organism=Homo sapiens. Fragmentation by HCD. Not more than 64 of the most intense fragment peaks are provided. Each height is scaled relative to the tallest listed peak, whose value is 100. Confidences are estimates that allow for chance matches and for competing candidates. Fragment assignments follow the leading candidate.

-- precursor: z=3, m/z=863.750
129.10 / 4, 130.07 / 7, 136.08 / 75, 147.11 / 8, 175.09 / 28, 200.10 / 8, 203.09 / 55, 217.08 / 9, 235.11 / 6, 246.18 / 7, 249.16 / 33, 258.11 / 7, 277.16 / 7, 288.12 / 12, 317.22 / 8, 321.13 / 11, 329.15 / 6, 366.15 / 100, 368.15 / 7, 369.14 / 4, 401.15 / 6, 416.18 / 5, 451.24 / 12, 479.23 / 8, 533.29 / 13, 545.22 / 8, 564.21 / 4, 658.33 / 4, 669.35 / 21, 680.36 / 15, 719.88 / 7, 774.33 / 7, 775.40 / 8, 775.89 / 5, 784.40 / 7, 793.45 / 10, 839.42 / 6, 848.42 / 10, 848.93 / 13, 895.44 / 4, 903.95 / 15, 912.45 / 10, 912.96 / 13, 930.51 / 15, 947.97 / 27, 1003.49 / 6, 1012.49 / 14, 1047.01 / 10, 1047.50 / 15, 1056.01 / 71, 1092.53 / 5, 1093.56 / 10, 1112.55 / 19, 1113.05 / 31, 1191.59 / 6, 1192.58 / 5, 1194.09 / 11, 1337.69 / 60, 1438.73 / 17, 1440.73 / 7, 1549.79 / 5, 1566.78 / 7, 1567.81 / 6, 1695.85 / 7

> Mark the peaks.
147.11	y(1)
246.18	y(2)
317.22	y(3)
533.29	y(5)
680.36	y(6)
793.45	y(7)
930.51	y(8)
1337.69	y(11)
669.35	y(11)++
1438.73	y(12)
719.88	y(12)++
1695.85	y(14)
848.42	y(14)++
912.45	y(15)++
947.97	y(16)++
1012.49	y(17)++
1056.01	y(18)++
1112.55	y(19)++
1194.09	y(20)++
203.09	b(2)
366.15	b(3)
479.23	b(4)
129.10	y(1)-H2O
839.42	y(14)-H2O++
903.95	y(15)-NH3++
1003.49	y(17)-H2O++
1047.01	y(18)-H2O++
1047.50	y(18)-NH3++
175.09	a(2)
451.24	a(4)
200.10	internal AQ
217.08	internal SE
235.11	internal AY
249.16	internal YI-CO
258.11	internal QE
277.16	internal YI
288.12	internal SEA
329.15	internal EAQ
416.18	internal SEAQ
136.08	imm. Y
848.93	y(14)++ M+1
912.96	y(15)++ M+1
1113.05	y(19)++ M+1

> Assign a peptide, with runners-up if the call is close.
1. MAYISEAQEQTPFYHLFSEAVK - 99%

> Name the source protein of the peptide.
Ecto-ADP-ribosyltransferase 3 (ART3, Q13508), residues 99 to 120.

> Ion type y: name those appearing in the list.
y1, y2, y3, y5, y6, y7, y8, y11, y12, y14, y15, y16, y17, y18, y19 and y20.

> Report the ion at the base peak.
The ion at m/z 366.15 is b(3), corresponding to the first 3 residues (MAY), charge 1+.